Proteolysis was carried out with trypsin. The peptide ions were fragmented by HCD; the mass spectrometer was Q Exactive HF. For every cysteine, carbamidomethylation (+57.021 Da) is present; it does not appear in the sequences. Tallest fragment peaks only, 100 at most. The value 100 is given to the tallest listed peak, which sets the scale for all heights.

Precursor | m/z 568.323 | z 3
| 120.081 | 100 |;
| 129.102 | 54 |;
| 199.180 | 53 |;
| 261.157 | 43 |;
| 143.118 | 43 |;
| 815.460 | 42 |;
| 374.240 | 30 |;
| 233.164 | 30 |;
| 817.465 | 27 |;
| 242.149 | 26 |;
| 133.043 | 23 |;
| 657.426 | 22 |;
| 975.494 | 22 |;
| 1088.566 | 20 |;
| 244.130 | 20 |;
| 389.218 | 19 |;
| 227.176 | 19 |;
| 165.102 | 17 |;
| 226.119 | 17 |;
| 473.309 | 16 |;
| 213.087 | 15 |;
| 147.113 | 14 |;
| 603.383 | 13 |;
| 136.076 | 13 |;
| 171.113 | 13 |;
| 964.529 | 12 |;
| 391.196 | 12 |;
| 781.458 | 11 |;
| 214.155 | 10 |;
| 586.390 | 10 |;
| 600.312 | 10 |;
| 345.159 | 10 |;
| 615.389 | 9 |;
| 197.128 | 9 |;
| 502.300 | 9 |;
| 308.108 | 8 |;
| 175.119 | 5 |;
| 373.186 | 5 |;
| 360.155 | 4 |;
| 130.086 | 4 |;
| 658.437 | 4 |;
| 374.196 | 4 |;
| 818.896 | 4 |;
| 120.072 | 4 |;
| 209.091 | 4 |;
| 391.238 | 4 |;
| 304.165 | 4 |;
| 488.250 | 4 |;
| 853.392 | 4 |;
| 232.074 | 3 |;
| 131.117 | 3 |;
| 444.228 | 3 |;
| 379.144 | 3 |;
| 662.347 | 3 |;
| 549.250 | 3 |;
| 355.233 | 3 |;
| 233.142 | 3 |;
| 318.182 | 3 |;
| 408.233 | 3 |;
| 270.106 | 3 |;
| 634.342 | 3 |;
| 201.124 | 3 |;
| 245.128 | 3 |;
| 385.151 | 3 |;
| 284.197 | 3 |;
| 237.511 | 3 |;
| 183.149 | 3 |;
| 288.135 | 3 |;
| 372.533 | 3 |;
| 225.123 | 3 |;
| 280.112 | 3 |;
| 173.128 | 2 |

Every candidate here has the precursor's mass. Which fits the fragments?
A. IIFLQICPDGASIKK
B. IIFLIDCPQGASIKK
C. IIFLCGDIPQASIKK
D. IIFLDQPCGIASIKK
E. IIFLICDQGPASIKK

Best fit: A
The b and y ions that match come to 10 for A, 4 for B, 3 for C, 3 for D and 3 for E.

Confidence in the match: very strong
Explained peaks: 120.08 (F immonium), 129.10 (y1-H2O), 130.09 (y1-NH3), 133.04 (C(cam) immonium), 147.11 (y1), 199.18 (a2), 227.18 (b2), 270.11 (PDG internal), 355.23 (LQI internal), 374.24 (b3), 389.22 (FLQ internal), 408.23 (y8++), 488.25 (y9++), 502.30 (IFLQ internal), 600.31 (y11-NH3++), 603.38 (y6), 615.39 (b5), 815.46 (y8), 975.49 (y9), 1088.57 (y10)